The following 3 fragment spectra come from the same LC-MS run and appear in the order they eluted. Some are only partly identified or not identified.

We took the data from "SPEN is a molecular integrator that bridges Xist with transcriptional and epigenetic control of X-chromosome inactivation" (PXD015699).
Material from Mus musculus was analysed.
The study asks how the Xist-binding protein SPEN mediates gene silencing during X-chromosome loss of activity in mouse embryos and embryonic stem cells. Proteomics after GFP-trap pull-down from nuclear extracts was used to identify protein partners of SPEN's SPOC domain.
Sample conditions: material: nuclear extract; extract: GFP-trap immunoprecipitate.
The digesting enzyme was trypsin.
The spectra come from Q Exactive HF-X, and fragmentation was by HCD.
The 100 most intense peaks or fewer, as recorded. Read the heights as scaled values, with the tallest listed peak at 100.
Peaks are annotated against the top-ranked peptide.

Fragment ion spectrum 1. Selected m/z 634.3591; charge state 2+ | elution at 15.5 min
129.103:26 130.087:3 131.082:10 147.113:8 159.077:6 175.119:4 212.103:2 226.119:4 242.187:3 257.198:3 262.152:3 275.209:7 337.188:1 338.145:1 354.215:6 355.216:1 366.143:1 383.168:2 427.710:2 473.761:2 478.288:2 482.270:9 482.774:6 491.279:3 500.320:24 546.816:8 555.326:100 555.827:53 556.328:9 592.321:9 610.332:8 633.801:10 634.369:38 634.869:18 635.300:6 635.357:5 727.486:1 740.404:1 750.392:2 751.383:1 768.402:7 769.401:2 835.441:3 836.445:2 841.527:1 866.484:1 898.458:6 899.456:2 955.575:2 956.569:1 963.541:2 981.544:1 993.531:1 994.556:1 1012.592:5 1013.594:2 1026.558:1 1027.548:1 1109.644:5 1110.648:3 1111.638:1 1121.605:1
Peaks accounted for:
ion	m/z
y1 +K	147.11
y2 +K	275.21
y4 +PQ	500.32
y6 +KV	727.49
y7 +N	841.53
y9 +GG	955.58
y9^2+	478.29
y10 +G	1012.59
y11 +P	1109.64
y11^2+	555.33
b2 +SA	159.08
b9	768.40
b12 +PQK	1121.61
y1-18	129.10
y1-17	130.09
y2-18	257.20
y11-17^2+	546.82
b9-18	750.39
a2	131.08
a9	740.40
int PGG	212.10
int PQ	226.12
int PQK	354.22
int PGGGN	383.17
int PQK isotope	355.22
y11^2+ isotope	555.83
y11^2+ 2nd isotope	556.33
b9 isotope	769.40
y10 isotope	1013.59
y11 isotope	1110.65
Top candidate: SAPGGGNKVPQKK (prob. 99%)

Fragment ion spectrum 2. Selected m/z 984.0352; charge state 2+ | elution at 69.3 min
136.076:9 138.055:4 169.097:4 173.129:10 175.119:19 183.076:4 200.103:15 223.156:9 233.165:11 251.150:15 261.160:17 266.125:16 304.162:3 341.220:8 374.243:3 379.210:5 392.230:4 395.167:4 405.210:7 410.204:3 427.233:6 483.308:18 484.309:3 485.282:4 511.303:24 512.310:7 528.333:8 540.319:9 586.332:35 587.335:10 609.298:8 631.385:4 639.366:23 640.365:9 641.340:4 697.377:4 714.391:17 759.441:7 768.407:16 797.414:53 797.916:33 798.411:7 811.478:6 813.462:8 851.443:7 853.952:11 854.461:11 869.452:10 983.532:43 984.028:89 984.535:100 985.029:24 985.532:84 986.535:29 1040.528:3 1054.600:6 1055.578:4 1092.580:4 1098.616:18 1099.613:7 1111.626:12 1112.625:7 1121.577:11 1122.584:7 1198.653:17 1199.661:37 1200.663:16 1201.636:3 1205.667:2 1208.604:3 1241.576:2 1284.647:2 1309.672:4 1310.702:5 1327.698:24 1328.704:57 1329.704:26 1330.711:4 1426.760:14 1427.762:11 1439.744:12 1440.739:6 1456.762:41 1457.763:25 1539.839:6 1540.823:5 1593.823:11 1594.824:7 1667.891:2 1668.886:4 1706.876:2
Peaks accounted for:
ion	m/z
y1 +R	175.12
y2 +E	304.16
y3 +T	405.21
y6 +QLL	759.44
y9 +LPE	1098.62
y10 +T	1199.66
y11 +E	1328.70
y12 +Q	1456.76
y13 +H	1593.82
y13^2+	797.41
y14^2+ +L	853.95
b2 +FL	261.16
b3 +L	374.24
b4 +H	511.30
b5 +Q	639.37
b6 +E	768.41
b7 +T	869.45
y11-18	1310.70
y12-17	1439.74
b7-18	851.44
a2	233.17
a4	483.31
precursor^2+	984.03
int LH-28	223.16
int LH	251.15
int HQ	266.13
int LHQ	379.21
int HQE	395.17
a4 isotope	484.31
b4 isotope	512.31
b5 isotope	640.37
y13^2+ isotope	797.92
y13^2+ 2nd isotope	798.41
y14^2+ isotope	854.46
precursor^2+ isotope	984.54
precursor^2+ 2nd isotope	985.03
y9 isotope	1099.61
y10 isotope	1200.66
y11 isotope	1329.70
y11 2nd isotope	1330.71
y12-17 isotope	1440.74
y12 isotope	1457.76
y13 isotope	1594.82
Top candidate: FLLHQETLPEQLLTER (prob. 98%)

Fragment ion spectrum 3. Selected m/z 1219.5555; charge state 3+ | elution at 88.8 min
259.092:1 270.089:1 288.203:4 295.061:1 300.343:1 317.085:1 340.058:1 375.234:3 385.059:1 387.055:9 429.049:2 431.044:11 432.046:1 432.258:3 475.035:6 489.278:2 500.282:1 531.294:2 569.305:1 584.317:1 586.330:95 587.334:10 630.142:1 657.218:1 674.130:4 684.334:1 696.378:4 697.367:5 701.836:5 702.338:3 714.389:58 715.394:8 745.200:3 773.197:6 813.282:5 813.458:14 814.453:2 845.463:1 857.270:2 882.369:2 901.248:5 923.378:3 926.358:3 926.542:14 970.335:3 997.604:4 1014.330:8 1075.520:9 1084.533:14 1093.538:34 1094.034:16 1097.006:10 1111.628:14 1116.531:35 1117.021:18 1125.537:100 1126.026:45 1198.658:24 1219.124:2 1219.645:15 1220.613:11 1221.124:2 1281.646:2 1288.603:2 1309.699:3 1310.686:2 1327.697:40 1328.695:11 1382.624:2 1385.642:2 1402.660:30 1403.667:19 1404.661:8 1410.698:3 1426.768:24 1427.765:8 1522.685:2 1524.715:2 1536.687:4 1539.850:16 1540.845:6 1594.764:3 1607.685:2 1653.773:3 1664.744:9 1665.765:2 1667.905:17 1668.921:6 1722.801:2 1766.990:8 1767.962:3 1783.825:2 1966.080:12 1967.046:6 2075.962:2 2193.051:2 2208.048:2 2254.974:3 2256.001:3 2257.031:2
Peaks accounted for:
ion	m/z
y7	845.46
y12	1402.66
y12^2+	701.84
b5	531.29
b11	1281.65
b12 +E	1410.70
b13 +N	1524.72
b14 +E	1653.77
b19	2254.97
y12-17	1385.64
y12^2+ isotope	702.34
y12 isotope	1403.67
y12 2nd isotope	1404.66
Top candidate: AFLQAILEHEEENEEEDEVPDDETLNQMIAR (prob. 60%)